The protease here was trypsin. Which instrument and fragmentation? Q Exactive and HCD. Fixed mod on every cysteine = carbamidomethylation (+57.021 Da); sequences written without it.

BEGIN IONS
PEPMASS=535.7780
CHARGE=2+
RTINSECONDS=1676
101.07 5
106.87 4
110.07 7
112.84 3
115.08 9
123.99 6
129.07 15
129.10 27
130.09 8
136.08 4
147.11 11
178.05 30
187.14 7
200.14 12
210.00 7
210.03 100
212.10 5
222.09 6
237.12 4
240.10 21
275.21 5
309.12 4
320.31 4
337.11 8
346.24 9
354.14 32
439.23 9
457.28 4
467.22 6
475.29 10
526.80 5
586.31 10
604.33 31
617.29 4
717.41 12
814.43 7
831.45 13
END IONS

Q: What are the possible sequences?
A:
1. [Gln->pyro-Glu]-QQNLEEAKK - 99%

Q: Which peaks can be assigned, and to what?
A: imm. Q at 101.07; y1-H2O at 129.10; y1-NH3 at 130.09; y1 at 147.11; int. AK at 200.14; a2 at 212.10; b2-H2O at 222.09; b2 at 240.10; y2 at 275.21; b3-NH3 at 337.11; y3 at 346.24; b3 at 354.14; a4 at 439.23; y4-H2O at 457.28; b4 at 467.22; y4 at 475.29; y5-H2O at 586.31; y5 at 604.33; y6 at 717.41; y7-NH3 at 814.43; y7 at 831.45

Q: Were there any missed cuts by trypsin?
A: It contains 1, located after K8.

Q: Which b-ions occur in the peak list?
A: b2, b3 and b4.

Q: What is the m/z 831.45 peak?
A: Identity of m/z 831.45: y7 - the last 7 residues (NLEEAKK), charge 1+.

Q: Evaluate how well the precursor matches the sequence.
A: Theoretical m/z 535.7775; mass error +1.0 ppm.